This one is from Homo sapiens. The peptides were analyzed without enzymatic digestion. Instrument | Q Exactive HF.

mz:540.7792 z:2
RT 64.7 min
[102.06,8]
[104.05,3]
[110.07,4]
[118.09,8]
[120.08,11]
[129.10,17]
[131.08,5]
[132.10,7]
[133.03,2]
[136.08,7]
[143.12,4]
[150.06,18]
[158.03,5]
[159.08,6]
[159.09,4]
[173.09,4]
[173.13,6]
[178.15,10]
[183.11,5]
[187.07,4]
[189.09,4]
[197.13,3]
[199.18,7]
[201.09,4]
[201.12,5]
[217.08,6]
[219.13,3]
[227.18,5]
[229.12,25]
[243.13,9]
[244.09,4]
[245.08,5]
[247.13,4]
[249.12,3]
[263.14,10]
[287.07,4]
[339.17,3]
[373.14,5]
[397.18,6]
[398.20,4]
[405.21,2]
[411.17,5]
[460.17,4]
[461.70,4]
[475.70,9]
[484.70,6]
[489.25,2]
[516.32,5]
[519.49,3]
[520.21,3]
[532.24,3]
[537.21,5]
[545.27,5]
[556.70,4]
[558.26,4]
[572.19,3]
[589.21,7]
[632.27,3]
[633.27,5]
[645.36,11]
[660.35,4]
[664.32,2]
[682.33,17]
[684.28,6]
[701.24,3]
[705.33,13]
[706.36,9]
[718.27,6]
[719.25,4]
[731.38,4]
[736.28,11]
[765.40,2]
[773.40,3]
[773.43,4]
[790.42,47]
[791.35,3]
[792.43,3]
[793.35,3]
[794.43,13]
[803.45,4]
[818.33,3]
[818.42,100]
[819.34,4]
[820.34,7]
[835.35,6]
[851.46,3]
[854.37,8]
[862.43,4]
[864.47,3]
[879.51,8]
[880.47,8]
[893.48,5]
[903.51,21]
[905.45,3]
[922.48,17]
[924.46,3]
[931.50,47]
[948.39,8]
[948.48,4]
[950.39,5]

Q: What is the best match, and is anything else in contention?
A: SAQDRFLIM
Confidence: very strong, 99%
Competing matches: none found

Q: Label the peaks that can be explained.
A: 104.05 (imm(M)), 120.08 (imm(F)), 131.08 (a2), 150.06 (y1), 159.08 (b2), 263.14 (y2), 558.26 (b5), 705.33 (b6), 790.42 (a7), 794.43 (y6), 818.42 (b7), 903.51 (a8), 905.45 (y7-NH3), 922.48 (y7), 931.50 (b8)